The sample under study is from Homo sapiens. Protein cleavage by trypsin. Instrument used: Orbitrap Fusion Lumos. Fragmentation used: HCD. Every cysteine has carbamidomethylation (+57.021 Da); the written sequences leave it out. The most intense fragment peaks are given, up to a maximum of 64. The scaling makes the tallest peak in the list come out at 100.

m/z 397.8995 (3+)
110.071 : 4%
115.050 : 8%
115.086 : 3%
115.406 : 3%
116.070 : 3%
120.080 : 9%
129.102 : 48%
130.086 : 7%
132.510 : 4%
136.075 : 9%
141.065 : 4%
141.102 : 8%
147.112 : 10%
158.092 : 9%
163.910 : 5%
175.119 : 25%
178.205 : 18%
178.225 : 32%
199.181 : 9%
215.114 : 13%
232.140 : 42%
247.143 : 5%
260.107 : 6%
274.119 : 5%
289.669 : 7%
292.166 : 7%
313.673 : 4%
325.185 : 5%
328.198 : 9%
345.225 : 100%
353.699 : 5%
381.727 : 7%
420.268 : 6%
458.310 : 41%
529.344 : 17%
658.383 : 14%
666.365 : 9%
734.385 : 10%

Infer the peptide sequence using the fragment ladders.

Precursor record: m/z 397.8995 | charge 3+ | neutral mass 1190.677 Da.

y series, C-terminal end first, starting from the mass of water plus a proton (19.018):
y1 175.119: +156.101 = R
y2 232.140: +57.021 = G
y3 345.225: +113.085 = L/I
y4 458.310: +113.085 = L/I
y5 529.344: +71.034 = A
y6 658.383: +129.039 = E
Remainder from the last y ion to MH+: 533.30 = a gap (residues unknown)

b series, N-terminal end first, starting from the mass of a proton (1.007):
b2 292.166: +291.159 = a gap that may be K + Y (this step gives no order)
b? 734.385: +442.219 = a gap (residues unknown)

Given the precursor mass, the b ion at 292.166 and the y ion at 658.383 break bonds that are 242.14 apart: a gap that may be E + L/I, or K + N (this step gives no order)

What the steps support is <291.159><242.14>EALLGR; they leave the rest open. L is written for L/I.

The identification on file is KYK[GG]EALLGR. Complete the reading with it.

The gap of 291.159 is KY, calculated 291.158.
The gap of 242.14 is K[GG], calculated 242.138.
The peptide's calculated mass is 1190.677 Da.

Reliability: 99%
Peak annotations:
mz,ion
345.225,y3
232.140,y2
458.310,y4
175.119,y1
529.344,y5
658.383,y6
215.114,y2-17
734.385,b5
328.198,y3-17
136.075,Imm-Y
158.092,y1-17
292.166,b2